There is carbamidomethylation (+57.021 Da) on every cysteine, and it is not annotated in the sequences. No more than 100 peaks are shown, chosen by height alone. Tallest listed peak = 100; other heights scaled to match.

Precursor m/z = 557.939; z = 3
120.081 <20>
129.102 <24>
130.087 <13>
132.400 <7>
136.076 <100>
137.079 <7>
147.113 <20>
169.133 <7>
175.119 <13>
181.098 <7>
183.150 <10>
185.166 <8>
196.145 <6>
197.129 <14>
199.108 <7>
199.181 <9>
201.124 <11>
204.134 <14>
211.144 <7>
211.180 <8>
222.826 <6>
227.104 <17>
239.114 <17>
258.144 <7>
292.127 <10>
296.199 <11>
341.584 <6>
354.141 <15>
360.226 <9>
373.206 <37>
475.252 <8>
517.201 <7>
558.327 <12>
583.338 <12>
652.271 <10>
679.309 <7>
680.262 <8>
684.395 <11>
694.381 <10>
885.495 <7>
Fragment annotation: y1 147.11 | y2 204.13 | y4 360.23 | y5 475.25 | b2 239.11 | b3 354.14 | b4 517.20 | b5 680.26 | y1-H2O 129.10 | y1-NH3 130.09 | a5 652.27 | int. YQ 292.13 | imm(Y) 136.08 | imm(Y) 13C 137.08
Sequences that fit:
- THDYYLYQLDGVGK, probability 99%
Chemical formula: C77H110N18O24
Explained intensity: 49%
Species: Proteus mirabilis
Residues the ladder does not order: T1-H2, L6-L9, G11-V12

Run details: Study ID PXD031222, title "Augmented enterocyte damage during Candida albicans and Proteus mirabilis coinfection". Species listed for the study: Candida albicans and Proteus mirabilis HI4320. Sample conditions: strain: HI4320; medium: KBM cell culture medium; treatment: none (unconditioned medium); time: 5 h. Proteolytic enzyme: trypsin. Data were collected on Q Exactive HF.